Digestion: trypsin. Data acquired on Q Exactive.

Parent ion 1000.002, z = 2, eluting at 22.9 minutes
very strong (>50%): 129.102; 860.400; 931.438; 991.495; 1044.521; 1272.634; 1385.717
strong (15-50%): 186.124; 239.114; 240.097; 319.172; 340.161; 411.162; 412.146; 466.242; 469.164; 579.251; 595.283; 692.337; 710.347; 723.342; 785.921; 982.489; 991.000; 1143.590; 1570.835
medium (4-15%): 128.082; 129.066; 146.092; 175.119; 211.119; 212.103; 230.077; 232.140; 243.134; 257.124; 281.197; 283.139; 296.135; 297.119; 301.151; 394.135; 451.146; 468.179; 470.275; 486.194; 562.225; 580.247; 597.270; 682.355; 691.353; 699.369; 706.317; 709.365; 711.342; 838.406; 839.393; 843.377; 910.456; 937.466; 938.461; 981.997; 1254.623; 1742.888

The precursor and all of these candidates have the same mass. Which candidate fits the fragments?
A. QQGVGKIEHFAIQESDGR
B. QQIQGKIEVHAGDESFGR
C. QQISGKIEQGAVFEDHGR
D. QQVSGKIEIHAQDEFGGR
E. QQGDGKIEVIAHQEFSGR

QQGDGKIEVIAHQEFSGR (E).

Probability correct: 99%
Annotation: 175.119 y1; 186.124 internal-GK; 230.077 internal-GDG; 232.140 y2; 239.114 b2-H2O; 240.097 b2-NH3; 243.134 internal-IE; 257.124 b2; 296.135 b3-H2O; 297.119 b3-NH3; 301.151 internal-DGK; 319.172 y3; 411.162 b4-H2O; 412.146 b4-NH3; 466.242 y4; 468.179 b5-H2O; 469.164 b5-NH3; 486.194 b5; 595.283 y5; 706.317 y6-NH3; 709.365 b7-H2O; 710.347 b7-NH3; 723.342 y6; 785.921 y14 2+; 838.406 b8-H2O; 839.393 b8-NH3; 843.377 y7-NH3; 860.400 y7; 931.438 y8; 937.466 b9-H2O; 938.461 b9-NH3; 991.000 precursor-H2O 2+; 991.495 precursor-NH3 2+; 1044.521 y9; 1143.590 y10; 1254.623 y11-H2O; 1272.634 y11; 1385.717 y12; 1570.835 y14; 1742.888 y16